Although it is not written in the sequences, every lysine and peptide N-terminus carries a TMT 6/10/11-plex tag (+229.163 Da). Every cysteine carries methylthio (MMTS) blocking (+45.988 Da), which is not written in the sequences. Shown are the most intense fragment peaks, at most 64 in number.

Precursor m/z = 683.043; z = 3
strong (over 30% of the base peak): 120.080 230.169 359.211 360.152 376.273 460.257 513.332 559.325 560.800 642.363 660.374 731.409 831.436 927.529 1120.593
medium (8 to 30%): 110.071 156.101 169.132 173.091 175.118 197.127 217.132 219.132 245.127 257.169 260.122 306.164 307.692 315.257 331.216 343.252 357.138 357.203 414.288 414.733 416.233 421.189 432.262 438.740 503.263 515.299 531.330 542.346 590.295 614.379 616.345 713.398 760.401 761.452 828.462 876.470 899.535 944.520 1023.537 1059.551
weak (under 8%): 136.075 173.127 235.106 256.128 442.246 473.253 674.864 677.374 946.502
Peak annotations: 376.273 y1; 513.332 y2; 257.169 y2^2; 614.379 y3; 307.692 y3^2; 761.452 y4; 876.470 y5; 438.740 y5^2; 1023.537 y6; 1120.593 y7; 560.800 y7^2; 359.211 b1; 460.257 b2; 559.325 b3; 660.374 b4; 731.409 b5; 828.462 b6; 927.529 b7; 442.246 b2-18; 642.363 b4-18; 713.398 b5-18; 331.216 a1; 432.262 a2; 531.330 a3; 899.535 a7; 677.374 precursor-17^3; 169.132 internal PV-28; 173.091 internal TA; 197.127 internal PV; 217.132 internal PF-28; 245.127 internal PF; 360.152 internal PFD; 110.071 Imm-H; 120.080 Imm-F; 230.169 tag ion
Top candidate: ETVTAPVPFDFTHK
Assignment confidence: near certain, 99%
Formula: C90[13C]8H149N19[15N]2O26
Monoisotopic mass: 2046.1192 Da
Backbone bonds with an ion: 13 of 13
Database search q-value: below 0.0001
Protein: Elongation factor G, mitochondrial (Gfm1, Q07803)
Species: Rattus norvegicus

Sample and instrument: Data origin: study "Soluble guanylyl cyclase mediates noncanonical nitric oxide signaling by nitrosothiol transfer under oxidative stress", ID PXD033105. The study covers Mus musculus and Rattus norvegicus. Digest: trypsin. Measured on Q Exactive HF.